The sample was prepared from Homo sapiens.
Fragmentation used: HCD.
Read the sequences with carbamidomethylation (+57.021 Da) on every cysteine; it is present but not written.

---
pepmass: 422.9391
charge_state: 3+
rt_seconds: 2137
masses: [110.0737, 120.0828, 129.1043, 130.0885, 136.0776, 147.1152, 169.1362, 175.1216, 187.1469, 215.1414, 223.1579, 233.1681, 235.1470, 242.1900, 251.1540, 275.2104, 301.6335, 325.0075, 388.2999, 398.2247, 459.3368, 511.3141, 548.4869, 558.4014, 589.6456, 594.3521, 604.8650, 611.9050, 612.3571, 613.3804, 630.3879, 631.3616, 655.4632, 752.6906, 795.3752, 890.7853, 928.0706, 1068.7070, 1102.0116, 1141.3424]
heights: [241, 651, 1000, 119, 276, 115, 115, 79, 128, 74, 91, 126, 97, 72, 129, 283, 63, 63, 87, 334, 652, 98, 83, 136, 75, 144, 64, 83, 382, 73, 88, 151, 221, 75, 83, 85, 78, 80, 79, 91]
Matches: {"FLHLTPVAIKK": 0.99}
Mods: none
Chemical formula: C62H103N15O13
Theoretical neutral mass: 1265.7860 Da
Precursor mass error: +7.5 ppm
Organism: Homo sapiens
Precursor neutral mass: 1265.795 Da
Order not shown by the fragments: F1-H3
Annotation: 110.0737 imm H; 120.0828 imm F; 129.1043 y1-H2O; 130.0885 y1-NH3; 147.1152 y1; 187.1469 internal LT-CO; 215.1414 internal LT; 223.1579 internal LH-CO; 233.1681 a2; 242.1900 internal IK; 251.1540 internal LH; 275.2104 y2; 388.2999 y3; 398.2247 b3; 459.3368 y4; 511.3141 b4; 558.4014 y5; 594.3521 b5-H2O; 612.3571 b5; 655.4632 y6